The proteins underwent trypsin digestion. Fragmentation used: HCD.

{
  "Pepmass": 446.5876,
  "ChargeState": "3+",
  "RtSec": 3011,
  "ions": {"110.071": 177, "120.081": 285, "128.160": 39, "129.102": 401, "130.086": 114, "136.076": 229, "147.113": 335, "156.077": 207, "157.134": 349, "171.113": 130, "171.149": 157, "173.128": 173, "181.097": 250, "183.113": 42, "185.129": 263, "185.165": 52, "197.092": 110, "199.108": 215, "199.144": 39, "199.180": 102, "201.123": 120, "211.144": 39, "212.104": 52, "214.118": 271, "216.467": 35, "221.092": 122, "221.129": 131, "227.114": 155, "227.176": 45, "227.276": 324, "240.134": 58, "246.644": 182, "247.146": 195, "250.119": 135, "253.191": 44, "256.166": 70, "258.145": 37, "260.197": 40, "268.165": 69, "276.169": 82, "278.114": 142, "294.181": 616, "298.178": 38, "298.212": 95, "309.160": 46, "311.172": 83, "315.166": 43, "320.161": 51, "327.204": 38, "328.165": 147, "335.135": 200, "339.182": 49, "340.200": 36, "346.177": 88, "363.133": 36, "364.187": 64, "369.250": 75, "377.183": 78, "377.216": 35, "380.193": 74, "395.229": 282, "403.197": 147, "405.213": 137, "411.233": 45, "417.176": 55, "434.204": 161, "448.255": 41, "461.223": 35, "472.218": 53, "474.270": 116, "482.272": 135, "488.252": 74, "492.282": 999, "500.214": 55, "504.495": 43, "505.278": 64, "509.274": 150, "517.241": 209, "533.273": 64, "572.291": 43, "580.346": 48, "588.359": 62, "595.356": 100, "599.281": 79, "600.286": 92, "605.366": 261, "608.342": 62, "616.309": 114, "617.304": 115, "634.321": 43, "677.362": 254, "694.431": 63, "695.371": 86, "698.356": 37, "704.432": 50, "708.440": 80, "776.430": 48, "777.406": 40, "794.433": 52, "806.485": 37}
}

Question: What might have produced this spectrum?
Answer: VNYGVTVLPTFK [0.99]

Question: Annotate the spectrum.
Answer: Imm-F = 120.081, y1-H2O+ = 129.102, y1-NH3+ = 130.086, Imm-Y = 136.076, y1+ = 147.113, b2-NH3+ = 197.092, b2+ = 214.118, GVT-H2O internal = 240.134, y4++ = 246.644, GVT internal = 258.145, y2-H2O+ = 276.169, y2+ = 294.181, YGV internal = 320.161, PTF-H2O internal = 328.165, NYG internal = 335.135, PTF internal = 346.177, b3+ = 377.183, y3-H2O+ = 377.216, y3+ = 395.229, b4-NH3+ = 417.176, b4+ = 434.204, y4-H2O+ = 474.270, y4+ = 492.282, a5+ = 505.278, b5+ = 533.273, y5+ = 605.366, b6-H2O+ = 616.309, b6+ = 634.321, y6+ = 704.432

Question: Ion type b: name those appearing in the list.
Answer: b2, b3, b4, b5 and b6.

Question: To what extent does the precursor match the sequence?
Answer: m/z (calc) = 446.5870; error = +1.4 ppm.

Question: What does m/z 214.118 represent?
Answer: The peak at m/z 214.118 comes from b2+, that is, the first 2 residues (VN), charge 1+.